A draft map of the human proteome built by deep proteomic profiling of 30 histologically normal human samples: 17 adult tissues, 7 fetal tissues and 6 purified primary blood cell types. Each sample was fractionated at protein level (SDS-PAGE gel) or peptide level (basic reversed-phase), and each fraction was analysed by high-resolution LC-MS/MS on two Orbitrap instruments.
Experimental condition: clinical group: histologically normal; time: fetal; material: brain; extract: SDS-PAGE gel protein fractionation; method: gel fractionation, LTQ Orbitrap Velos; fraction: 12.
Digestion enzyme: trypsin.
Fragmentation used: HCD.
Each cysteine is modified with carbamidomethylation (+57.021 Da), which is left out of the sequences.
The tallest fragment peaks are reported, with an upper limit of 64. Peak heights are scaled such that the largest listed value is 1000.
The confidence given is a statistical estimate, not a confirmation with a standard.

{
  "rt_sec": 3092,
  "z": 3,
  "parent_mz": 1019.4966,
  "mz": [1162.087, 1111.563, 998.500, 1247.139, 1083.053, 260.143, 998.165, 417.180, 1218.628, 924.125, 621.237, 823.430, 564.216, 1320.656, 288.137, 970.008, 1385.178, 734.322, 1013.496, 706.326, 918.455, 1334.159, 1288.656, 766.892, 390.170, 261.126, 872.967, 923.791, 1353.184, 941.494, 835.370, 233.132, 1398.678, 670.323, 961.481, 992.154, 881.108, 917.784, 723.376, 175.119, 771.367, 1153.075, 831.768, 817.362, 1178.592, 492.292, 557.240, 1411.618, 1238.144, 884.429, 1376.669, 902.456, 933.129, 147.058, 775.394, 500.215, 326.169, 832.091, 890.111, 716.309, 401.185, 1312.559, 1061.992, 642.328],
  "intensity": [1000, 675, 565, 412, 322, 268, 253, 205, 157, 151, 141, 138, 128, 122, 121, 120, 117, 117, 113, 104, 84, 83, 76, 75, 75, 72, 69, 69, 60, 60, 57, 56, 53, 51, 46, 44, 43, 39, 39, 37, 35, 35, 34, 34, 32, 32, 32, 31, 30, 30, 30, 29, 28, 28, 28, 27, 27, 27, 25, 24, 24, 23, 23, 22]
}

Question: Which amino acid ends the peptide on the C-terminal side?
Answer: Arginine, written R.

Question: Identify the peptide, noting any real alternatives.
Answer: [Carbamyl]-MLEM[Oxidation]GITGPEGHVLSRPEELEAEAVFR [very strong]

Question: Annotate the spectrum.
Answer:
1162.087  y21++
1111.563  y20++
998.500  prec-CH4SO+++ iso1
1247.139  y23++
1083.053  y19++
260.143  a2
998.165  prec-CH4SO+++
417.180  b3
1218.628  y22++
924.125  y25+++ iso1
621.237  b5
823.430  y14++
564.216  b4
1320.656  y24++
288.137  b2
970.008  y17++
1385.178  y25++
734.322  b6
1013.496  prec-H2O+++
706.326  b13++
1288.656  y24-CH4SO++
766.892  y13++
390.170  int(LEM[Oxidation])
872.967  y15++
923.791  y25+++
1353.184  y25-CH4SO++
941.494  y16++
835.370  b7
670.323  b6-CH4SO
961.481  y26+++
723.376  y12++
175.119  y1
771.367  b7-CH4SO
1153.075  y21-H2O++
817.362  b7-H2O
492.292  y4
557.240  b5-CH4SO
1238.144  y23-H2O++
884.429  b16++
1376.669  y25-NH3++
147.058  a1
500.215  b4-CH4SO
716.309  b6-H2O
1312.559  b12
1061.992  b19++